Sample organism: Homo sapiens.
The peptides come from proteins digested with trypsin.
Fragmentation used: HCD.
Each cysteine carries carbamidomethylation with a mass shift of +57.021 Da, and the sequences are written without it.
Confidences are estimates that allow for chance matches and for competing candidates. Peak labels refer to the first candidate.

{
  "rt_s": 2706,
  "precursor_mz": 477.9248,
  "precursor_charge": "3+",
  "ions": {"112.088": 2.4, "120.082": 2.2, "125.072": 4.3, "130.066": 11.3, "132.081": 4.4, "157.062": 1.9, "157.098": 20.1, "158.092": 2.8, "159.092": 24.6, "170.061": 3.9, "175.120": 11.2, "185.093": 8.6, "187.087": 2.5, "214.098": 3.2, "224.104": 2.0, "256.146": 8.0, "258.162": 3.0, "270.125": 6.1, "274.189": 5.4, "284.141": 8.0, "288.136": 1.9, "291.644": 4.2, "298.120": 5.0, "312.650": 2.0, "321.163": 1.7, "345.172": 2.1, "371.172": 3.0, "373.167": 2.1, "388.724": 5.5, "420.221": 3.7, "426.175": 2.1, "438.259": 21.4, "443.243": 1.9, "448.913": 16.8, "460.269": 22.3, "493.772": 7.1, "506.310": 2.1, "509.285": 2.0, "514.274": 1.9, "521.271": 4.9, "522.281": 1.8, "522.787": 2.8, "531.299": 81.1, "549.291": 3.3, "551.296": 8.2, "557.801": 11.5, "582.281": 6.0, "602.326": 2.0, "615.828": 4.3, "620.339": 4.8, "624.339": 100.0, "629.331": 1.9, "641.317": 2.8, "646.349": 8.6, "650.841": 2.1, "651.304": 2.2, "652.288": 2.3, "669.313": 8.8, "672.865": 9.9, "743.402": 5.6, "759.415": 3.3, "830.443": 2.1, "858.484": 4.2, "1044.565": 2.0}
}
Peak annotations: 175.120 = y1 +R | 420.221 = y4 +STG | 521.271 = y5 +T | 620.339 = y6 +V | 388.724 = y7^2+ +R | 438.259 = y8^2+ +V | 531.299 = y9^2+ +W | 624.339 = y10^2+ +W | 672.865 = y11^2+ +P | 448.913 = y11^3+ | 185.093 = b2 +SP | 371.172 = b3 +W | 629.331 = b11^2+ | 158.092 = y1-17 | 602.326 = y6-18 | 759.415 = y7-17 | 858.484 = y8-17 | 1044.565 = y9-17 | 522.787 = y9-17^2+ | 615.828 = y10-17^2+ | 157.098 = a2 | 256.146 = PW-28 internal | 284.141 = PW internal | 345.172 = WW-28 internal | 373.167 = WW internal | 112.088 = imm(R-17) | 159.092 = imm(W)
Candidates:
1. SPWWVRVTSTGR [near certain, 99%]
Mods: none | Elemental formula: C65H98N20O17 | Theoretical neutral mass: 1430.7419 Da | Intensity explained: 68% | Bond coverage: 9 of 11 | Precursor neutral mass: 1430.753 Da